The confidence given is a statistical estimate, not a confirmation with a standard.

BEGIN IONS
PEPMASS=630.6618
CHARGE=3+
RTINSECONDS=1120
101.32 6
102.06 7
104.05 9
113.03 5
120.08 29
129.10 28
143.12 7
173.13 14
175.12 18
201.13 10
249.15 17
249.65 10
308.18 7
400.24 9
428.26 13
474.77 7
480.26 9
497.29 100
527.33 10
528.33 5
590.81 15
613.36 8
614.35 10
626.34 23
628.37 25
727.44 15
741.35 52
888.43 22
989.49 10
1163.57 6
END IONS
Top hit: TVKAEVVSSTFDEPPQR
Chance of being right: 99%
Calculated mass: 1888.9531 Da
Matched intensity: 75%
Bonds covered: 10 of 16
Precursor neutral mass: 1888.964 Da
Labelled peaks: [(102.06, "E immonium"), (120.08, "F immonium"), (173.13, "a2"), (175.12, "y1"), (201.13, "b2"), (249.15, "y4(2+)"), (400.24, "y3"), (428.26, "int. VKAE"), (480.26, "y4-NH3"), (497.29, "y4"), (626.34, "y5"), (628.37, "b6"), (727.44, "b7"), (741.35, "y6"), (888.43, "y7"), (989.49, "y8"), (1163.57, "y10")]

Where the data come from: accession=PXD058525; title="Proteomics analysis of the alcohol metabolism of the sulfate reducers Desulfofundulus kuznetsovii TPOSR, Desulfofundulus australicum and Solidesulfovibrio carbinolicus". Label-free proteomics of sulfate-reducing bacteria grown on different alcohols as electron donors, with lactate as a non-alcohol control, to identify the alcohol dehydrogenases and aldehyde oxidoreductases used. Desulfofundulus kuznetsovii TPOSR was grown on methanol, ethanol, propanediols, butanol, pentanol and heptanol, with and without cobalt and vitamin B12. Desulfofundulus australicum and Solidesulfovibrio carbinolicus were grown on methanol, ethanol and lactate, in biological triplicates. Recorded for this sample: material: cells; genotype: wild type; treatment: electron donor: ethanol; dose: 20 mM; medium: sulfate basal medium with cobalt and vitamin B12; time: mid-exponential phase. Digestion: trypsin. Data were collected with HCD fragmentation on Orbitrap Exploris 480.